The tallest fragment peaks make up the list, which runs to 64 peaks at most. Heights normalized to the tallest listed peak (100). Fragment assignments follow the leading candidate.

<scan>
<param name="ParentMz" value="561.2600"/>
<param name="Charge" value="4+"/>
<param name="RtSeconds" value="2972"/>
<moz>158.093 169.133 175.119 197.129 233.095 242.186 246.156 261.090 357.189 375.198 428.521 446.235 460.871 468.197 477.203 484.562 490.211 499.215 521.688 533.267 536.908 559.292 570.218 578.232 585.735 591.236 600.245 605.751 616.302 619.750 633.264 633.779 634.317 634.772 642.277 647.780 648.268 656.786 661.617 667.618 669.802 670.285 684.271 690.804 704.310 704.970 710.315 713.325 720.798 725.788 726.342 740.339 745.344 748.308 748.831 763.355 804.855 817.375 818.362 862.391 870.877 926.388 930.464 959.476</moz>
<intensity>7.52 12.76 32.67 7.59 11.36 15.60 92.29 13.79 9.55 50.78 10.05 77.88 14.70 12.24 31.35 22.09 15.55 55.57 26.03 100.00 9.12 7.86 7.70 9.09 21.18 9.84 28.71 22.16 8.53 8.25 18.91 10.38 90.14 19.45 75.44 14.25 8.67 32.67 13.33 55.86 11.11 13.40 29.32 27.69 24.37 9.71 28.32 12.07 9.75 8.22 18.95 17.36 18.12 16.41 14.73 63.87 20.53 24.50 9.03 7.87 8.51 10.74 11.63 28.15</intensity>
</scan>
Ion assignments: 175.12 = y1, 246.16 = y2, 375.20 = y3, 533.27 = y5, 634.32 = y6, 763.36 = y7, 616.30 = b11^2+, 740.34 = b13^2+, 804.86 = b14^2+, 536.91 = b14^3+, 158.09 = y1-NH3, 357.19 = y3-H2O, 745.34 = y7-H2O, 477.20 = int(LDM(ox)T)
Proposed peptide: VSRM(ox)FHSAALDM(ox)TETGTEAR
Confidence: fairly confident, 90%
Other contenders: none
Mods: oxidation on M4 and oxidation on M12
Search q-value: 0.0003
Taxon: Mus musculus

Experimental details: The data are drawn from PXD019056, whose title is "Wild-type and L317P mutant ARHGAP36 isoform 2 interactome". Source species: Mus musculus. Conditions of this sample: strain: NIH-3T3; material: fibroblast cells; treatment: retroviral transduction of ARHGAP36-LAP; time: 24 hours after transduction; medium: DMEM with 10% calf serum; extract: LAP tandem affinity purification (anti-GFP and S-protein beads), on-bead digest. Protease: trypsin.